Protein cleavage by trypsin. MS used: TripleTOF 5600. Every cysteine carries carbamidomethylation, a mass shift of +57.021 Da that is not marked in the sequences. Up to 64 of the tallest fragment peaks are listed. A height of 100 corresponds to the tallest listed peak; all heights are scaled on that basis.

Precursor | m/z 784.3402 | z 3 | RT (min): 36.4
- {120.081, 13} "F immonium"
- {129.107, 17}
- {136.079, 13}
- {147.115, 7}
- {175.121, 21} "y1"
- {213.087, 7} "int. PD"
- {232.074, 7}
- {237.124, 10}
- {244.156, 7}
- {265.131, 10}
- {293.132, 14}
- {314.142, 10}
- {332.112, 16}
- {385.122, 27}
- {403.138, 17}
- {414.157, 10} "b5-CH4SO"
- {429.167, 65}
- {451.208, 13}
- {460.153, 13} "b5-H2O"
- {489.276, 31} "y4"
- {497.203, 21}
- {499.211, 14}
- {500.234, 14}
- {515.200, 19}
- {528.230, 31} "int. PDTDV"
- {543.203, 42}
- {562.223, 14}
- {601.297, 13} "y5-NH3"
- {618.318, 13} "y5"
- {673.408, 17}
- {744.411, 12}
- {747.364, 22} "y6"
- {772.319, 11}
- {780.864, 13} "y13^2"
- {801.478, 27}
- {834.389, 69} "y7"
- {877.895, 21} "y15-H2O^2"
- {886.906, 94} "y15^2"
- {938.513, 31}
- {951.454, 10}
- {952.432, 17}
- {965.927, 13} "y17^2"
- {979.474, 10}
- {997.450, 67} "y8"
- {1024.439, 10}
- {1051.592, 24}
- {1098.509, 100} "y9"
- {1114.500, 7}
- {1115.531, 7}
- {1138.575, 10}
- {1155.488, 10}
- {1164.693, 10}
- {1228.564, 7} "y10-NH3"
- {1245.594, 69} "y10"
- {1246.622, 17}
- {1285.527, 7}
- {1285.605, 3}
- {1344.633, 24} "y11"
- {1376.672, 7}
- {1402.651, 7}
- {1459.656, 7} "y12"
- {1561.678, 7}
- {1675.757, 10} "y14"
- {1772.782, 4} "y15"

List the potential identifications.
EGSM[Oxidation]GTPDTDVFTYSEEGEKR
Probability correct: 99%

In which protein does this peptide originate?
26S proteasome non-ATPase regulatory subunit 12 (LOC109091678, A0A8C2IU33), residues 346 to 366 (other genes whose proteins hold it: 8).

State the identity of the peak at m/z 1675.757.
Ion: y14. m/z: 1675.757. Corresponds to the last 14 residues (DTDVFTYSEEGEKR), charge 1+.

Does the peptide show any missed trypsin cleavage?
Yes, 1: after K20.